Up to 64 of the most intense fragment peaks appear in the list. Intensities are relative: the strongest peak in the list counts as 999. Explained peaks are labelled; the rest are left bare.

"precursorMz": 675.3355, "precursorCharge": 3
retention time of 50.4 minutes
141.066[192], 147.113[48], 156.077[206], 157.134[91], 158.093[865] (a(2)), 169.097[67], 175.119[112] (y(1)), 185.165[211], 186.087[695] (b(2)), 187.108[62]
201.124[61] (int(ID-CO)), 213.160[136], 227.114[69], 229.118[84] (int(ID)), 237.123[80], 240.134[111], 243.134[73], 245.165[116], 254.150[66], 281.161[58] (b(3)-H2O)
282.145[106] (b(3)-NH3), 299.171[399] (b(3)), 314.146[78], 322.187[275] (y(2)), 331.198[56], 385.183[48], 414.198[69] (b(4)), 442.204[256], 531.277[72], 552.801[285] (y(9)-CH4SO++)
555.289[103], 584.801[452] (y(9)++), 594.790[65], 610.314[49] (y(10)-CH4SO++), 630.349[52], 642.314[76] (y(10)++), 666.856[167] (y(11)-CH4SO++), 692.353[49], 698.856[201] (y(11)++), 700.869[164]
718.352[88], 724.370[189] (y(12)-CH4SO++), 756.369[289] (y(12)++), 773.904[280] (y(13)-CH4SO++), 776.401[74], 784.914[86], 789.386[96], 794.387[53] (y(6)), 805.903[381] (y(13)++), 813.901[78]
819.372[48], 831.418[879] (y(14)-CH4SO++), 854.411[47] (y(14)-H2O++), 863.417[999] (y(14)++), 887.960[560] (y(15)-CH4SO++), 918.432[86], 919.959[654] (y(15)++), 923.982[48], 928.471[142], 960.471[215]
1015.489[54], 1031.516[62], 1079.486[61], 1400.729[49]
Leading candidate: NAIDVDLDARFPVM[Oxidation]EFR - very strong
Calculated mass: 2022.9833 Da | Precursor mass error: +0.7 ppm | Explained intensity: 69% | Bond coverage: 10 of 16 | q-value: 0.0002 | Protein match: Aspartate--tRNA(Asp/Asn) ligase (aspS, Q0KEG8) | Species: Cupriavidus necator | Observed mass: 2022.985 Da

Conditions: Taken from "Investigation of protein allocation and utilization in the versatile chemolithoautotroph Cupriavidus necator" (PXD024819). The sample material stems from Cupriavidus necator H16. Recorded for this sample: strain: H16 (DSM 428); genome: GCA_000009285.2; material: whole cells; setting: chemostat steady state; medium: minimal medium, ammonium limitation (fructose carbon source); dilution rate: 0.25 per hour. The protein sample was treated with trypsin for digestion. Mass spectrometer Q Exactive HF, fragmentation HCD.